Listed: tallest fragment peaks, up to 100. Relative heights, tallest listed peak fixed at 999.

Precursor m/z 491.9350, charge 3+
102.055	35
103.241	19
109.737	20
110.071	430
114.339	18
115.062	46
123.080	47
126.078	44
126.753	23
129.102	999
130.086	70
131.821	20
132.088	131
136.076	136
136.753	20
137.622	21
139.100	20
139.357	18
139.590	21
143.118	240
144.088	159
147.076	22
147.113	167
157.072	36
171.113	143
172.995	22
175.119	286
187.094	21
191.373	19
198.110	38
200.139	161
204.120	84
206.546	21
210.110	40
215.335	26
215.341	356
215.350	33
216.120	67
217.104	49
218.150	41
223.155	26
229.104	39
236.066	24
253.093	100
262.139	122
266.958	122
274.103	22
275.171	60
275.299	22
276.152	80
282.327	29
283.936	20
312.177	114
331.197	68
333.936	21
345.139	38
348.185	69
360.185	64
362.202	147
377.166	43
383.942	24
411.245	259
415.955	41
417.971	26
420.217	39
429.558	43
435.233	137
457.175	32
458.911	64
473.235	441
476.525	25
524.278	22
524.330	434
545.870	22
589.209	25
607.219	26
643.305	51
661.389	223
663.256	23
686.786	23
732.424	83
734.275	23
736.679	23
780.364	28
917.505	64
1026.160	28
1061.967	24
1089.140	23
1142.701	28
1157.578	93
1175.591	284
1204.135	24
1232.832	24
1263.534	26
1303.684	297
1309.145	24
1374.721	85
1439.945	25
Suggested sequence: VAKEENAAHIVHR
Est. probability: 99%
PTMs: none
Chemical formula: C63H104N22O19
Precursor error: -1.1 ppm
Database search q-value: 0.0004
From protein: Large ribosomal subunit protein uL4 (rplD, P73319)
Residues: 23-35
Protein's organism: Synechocystis sp.
Order not shown by the fragments: N6-A7
Assigned peaks: 102.055: imm. E | 110.071: imm. H | 143.118: a2 | 171.113: b2 | 175.119: y1 | 312.177: y2 | 331.197: y5++ | 411.245: y3 | 435.233: y11+++ | 458.911: y12+++ | 524.330: y4 | 661.389: y5 | 732.424: y6 | 917.505: y8 | 1157.578: y10-H2O | 1175.591: y10 | 1303.684: y11 | 1374.721: y12

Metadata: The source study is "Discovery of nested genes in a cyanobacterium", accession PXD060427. Species of origin: Synechocystis sp. PCC 6803. The study combined ribosome profiling and deep proteomics to identify nested genes in the cyanobacterium Synechocystis sp. PCC 6803. FLAG-tagged proteins, including nested-gene products and their host-gene products, with sfGFP-FLAG as control, were expressed from a rhamnose-inducible plasmid and subjected to anti-FLAG co-immunoprecipitation in triplicate. Experimental condition: strain: PCC 6803; material: cells; genotype: wild type with plasmid pVZ322S expressing Chr1_116115-3xFLAG; treatment: bait: Chr1_116115-3xFLAG; time: 24 h after rhamnose induction; medium: CD medium (high-density cultivation); extract: anti-FLAG co-immunoprecipitation eluate. The proteins underwent trypsin digestion. Data were collected on Q Exactive HF. These are deconvoluted peaks, so an ion of higher charge, the precursor included, can appear at its 1+ m/z.